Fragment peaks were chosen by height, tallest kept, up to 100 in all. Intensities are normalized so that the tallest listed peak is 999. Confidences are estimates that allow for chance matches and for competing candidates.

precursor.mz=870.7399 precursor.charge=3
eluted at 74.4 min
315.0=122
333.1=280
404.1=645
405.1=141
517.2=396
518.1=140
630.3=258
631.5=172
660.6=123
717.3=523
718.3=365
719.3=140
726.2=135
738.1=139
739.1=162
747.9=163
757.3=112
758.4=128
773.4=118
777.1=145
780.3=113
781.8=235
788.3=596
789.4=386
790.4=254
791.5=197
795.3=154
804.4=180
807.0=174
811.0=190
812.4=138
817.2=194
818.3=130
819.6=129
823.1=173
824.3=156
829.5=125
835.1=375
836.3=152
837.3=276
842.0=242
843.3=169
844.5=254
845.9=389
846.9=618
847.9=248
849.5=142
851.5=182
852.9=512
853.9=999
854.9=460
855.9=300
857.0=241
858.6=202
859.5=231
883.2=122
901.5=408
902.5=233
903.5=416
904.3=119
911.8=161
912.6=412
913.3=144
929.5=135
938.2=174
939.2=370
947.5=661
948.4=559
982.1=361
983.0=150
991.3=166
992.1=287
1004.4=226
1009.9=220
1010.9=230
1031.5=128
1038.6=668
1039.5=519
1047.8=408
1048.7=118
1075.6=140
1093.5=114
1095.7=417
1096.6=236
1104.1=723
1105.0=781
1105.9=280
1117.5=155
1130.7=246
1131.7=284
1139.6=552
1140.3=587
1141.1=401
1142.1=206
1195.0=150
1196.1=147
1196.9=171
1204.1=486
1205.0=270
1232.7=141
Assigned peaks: y3 333.1; y4 404.1; y5 517.2; y6 630.3; y7 717.3; y8 788.3; y9 901.5; y11 1117.5; y19++ 1009.9; y20++ 1075.6; b8 835.1; b16++ 911.8; b17++ 947.5; b19++ 1047.8; b20++ 1104.1; b21++ 1139.6; b22++ 1204.1; b23++ 1232.7; y3-H2O 315.0; b8-H2O 817.2; y4 isotope 405.1; y5 isotope 518.1; y8 isotope 789.4; b8-H2O isotope 818.3; b8 isotope 836.3; y9 isotope 902.5
Possible sequences: {"DTLMMGADHYQTESEIASLLAEGK": 0.99}
Mods: none | Mass error: -0.4 ppm | Cleavages seen: 13 of 23 | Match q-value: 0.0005 | Measured neutral mass: 2609.198 Da | Order taken from the database: D1-M4, G6-D8, H9-E13, S14-E15

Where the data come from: Peptides were produced with trypsin as the protease. Frag. method: CID. Low-resolution MS/MS; allow 0.5 m/z on fragment masses.